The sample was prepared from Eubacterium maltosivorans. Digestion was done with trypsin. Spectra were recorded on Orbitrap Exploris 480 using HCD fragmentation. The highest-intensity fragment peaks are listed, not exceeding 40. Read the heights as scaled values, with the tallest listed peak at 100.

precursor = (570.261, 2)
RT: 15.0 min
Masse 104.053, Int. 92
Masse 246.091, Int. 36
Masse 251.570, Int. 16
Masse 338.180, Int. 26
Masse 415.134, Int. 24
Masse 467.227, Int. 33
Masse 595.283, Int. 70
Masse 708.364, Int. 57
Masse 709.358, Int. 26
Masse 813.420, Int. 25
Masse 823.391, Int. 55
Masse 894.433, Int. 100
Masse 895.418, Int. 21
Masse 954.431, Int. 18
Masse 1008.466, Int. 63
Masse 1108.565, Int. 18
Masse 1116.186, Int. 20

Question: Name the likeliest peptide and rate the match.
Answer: MNADLQEYR, probability 0.99

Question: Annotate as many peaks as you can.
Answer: imm. M (104.053) | b2 (246.091) | y2 (338.180) | b4-NH3 (415.134) | y3 (467.227) | y4 (595.283) | y5 (708.364) | y6 (823.391) | y7 (894.433) | y8 (1008.466)

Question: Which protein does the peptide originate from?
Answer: Transcriptional repressor (CPZ25_006490, A0A4P9C690), residues 1 to 9.

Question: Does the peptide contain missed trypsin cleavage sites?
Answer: It has none.